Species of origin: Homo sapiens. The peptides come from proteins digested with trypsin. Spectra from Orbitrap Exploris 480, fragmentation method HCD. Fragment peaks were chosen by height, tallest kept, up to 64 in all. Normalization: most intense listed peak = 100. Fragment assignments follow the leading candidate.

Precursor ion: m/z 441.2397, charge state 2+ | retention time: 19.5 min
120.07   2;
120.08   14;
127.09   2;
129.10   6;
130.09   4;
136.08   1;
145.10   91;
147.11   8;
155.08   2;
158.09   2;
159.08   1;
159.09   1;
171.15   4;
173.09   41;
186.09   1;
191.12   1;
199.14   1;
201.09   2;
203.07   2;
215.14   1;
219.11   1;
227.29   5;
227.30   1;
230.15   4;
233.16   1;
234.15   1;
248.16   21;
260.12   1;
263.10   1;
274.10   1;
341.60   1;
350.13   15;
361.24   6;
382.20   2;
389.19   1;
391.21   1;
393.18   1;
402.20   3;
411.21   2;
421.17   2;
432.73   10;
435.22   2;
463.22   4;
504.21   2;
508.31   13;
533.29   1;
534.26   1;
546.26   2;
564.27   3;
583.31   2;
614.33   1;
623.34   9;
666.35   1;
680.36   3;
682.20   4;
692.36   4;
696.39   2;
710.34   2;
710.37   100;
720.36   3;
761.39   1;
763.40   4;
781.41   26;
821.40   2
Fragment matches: y(1) (147.11), y(2) (234.15), y(5) (583.31), y(6) (696.39), b(2) (186.09), y(1)-H2O (129.10), y(1)-NH3 (130.09), a(2) (158.09), precursor-NH3^2 (432.73), imm. F (120.08)
ID: NAITTFSK
Probability correct: 90%
Modified residues: none
Calculated mass: 880.4654 Da
Mass error: -0.7 ppm
Intensity explained: 11%
Protein's organism: Homo sapiens
Residues whose order the peaks leave open: N1-A2, T4-F6
Probable second peptide in the scan: TASDFITK, 2+, precursor 441.73. Ions: b(2) (173.09), y(2) (248.16), b(3) (260.12), y(3) (361.24), y(4) (508.31), y(5) (623.34), y(6) (710.37), y(7) (781.41)